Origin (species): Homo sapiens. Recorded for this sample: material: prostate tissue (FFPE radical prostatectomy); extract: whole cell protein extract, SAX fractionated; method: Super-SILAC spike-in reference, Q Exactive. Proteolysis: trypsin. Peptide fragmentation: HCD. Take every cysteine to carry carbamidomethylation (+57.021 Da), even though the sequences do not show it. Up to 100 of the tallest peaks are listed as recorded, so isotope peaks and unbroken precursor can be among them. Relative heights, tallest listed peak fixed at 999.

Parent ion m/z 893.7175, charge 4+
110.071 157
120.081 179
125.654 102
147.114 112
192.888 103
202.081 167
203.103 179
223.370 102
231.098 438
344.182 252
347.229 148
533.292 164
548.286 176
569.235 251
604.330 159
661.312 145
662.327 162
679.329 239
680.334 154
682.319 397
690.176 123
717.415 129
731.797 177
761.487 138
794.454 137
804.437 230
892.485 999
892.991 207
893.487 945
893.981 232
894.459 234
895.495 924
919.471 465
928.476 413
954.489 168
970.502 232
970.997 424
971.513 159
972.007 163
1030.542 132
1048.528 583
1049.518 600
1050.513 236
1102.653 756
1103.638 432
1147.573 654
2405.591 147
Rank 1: TELATYPGIIVSNICPGPVQSNIVEN[Deamidated]SLAGEVTK
Assignment confidence: 90%
Modifications: deamidation on N26
Molecular formula: C156H255N39O54S
Calculated monoisotopic mass: 3570.8127 Da
Intensity explained: 38%
From protein: Dehydrogenase/reductase SDR family member 7 (DHRS7, Q9Y394)
Measured neutral mass: 3570.841 Da
Order not shown by the fragments: T1-E2, A4-Y6, P7-C15, P16-I23, G30-E31, V32-T33
Peak identities:
* 147.114 = y1
* 202.081 = int(SN)
* 203.103 = a2
* 231.098 = b2
* 344.182 = b3
* 347.229 = y3
* 533.292 = y5
* 604.330 = y6
* 661.312 = b6-H2O
* 679.329 = b6
* 680.334 = b6 isotope
* 717.415 = y7
* 804.437 = y8
* 919.471 = y9
* 928.476 = b9-H2O
* 970.502 = y19^2+
* 970.997 = y19^2+ isotope
* 1048.528 = y10
* 1147.573 = y11